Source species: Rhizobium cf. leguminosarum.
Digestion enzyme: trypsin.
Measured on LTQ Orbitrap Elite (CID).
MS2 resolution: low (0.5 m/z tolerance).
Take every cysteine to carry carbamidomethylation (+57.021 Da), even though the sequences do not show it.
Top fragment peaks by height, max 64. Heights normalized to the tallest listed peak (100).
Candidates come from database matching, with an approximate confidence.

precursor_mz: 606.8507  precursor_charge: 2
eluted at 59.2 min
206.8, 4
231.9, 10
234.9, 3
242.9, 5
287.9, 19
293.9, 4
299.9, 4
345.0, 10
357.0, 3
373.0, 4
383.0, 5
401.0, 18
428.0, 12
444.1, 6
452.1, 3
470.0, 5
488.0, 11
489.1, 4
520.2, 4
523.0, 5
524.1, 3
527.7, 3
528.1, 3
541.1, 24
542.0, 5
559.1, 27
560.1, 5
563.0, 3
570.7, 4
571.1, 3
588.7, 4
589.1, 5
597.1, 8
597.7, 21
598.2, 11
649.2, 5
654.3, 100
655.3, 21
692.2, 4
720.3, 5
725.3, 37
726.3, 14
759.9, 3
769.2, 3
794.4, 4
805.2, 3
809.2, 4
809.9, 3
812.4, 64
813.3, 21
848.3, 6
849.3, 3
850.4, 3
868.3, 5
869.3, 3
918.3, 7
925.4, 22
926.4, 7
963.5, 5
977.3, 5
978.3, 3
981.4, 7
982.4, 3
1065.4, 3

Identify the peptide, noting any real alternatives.
TGELSAPIVIGR
ID confidence: 0.99

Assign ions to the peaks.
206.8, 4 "?"
231.9, 10 "y2"
234.9, 3 "?"
242.9, 5 "?"
287.9, 19 "b3"
293.9, 4 "?"
299.9, 4 "?"
345.0, 10 "y3"
357.0, 3 "?"
373.0, 4 "a4"
383.0, 5 "b4-H2O"
401.0, 18 "b4"
428.0, 12 "?"
444.1, 6 "y4"
452.1, 3 "?"
470.0, 5 "b5-H2O"
488.0, 11 "b5"
489.1, 4 "b5 isotope"
520.2, 4 "?"
523.0, 5 "?"
524.1, 3 "?"
527.7, 3 "y10++"
528.1, 3 "?"
541.1, 24 "b6-H2O"
542.0, 5 "b6-H2O isotope"
559.1, 27 "b6"
560.1, 5 "b6 isotope"
563.0, 3 "?"
570.7, 4 "?"
571.1, 3 "?"
588.7, 4 "?"
589.1, 5 "?"
597.1, 8 "?"
597.7, 21 "precursor-H2O++"
598.2, 11 "?"
649.2, 5 "?"
654.3, 100 "y6"
655.3, 21 "y6 isotope"
692.2, 4 "?"
720.3, 5 "?"
725.3, 37 "y7"
726.3, 14 "y7 isotope"
759.9, 3 "?"
769.2, 3 "b8"
794.4, 4 "y8-H2O"
805.2, 3 "?"
809.2, 4 "?"
809.9, 3 "?"
812.4, 64 "y8"
813.3, 21 "y8 isotope"
848.3, 6 "?"
849.3, 3 "?"
850.4, 3 "b9-H2O"
868.3, 5 "b9"
869.3, 3 "b9 isotope"
918.3, 7 "?"
925.4, 22 "y9"
926.4, 7 "y9 isotope"
963.5, 5 "b10-H2O"
977.3, 5 "?"
978.3, 3 "?"
981.4, 7 "b10"
982.4, 3 "b10 isotope"
1065.4, 3 "?"

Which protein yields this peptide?
Urocanate hydratase (hutU, A0A154IP09, Rhizobium leguminosarum), residues 430 to 441; number of other genes with the same peptide: 1.

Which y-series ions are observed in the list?
y2, y3, y4, y6, y7, y8, y9 and y10.

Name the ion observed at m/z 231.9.
m/z 231.9: y2, the last 2 residues (GR), charge 1+.